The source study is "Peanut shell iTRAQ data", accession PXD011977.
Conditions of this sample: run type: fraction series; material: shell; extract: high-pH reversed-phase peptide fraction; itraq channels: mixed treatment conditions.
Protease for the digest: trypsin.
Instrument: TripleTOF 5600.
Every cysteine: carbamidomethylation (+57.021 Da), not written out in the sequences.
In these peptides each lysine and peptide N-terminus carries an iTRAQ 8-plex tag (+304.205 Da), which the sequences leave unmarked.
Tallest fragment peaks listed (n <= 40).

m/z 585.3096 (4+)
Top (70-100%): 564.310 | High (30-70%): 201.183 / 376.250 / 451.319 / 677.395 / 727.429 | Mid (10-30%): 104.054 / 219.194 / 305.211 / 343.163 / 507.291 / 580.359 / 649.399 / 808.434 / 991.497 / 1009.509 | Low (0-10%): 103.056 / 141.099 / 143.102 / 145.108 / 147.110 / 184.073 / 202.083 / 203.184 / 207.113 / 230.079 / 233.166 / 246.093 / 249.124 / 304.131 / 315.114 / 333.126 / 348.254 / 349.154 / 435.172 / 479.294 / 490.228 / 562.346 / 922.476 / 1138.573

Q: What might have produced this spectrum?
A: AMGIMNSFINDIFEK
Certainty: firm, 99%

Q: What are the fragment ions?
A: 104.054 is M immonium | 184.073 is internal NS-H2O | 202.083 is internal NS | 230.079 is internal ND | 305.211 is whole tag | 343.163 is internal IND | 348.254 is a1 | 376.250 is b1 | 451.319 is y1 | 479.294 is a2 | 490.228 is internal FIND | 507.291 is b2 | 562.346 is y2-H2O | 564.310 is b3 | 580.359 is y2 | 649.399 is a4 | 677.395 is b4 | 727.429 is y3 | 808.434 is b5 | 922.476 is b6 | 991.497 is b7-H2O | 1009.509 is b7 | 1138.573 is b8-H2O

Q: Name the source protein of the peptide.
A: Histone H2B (Ahy_A01g003225, A0A445ESG0), residues 79 to 93; number of other genes with the same peptide: 6.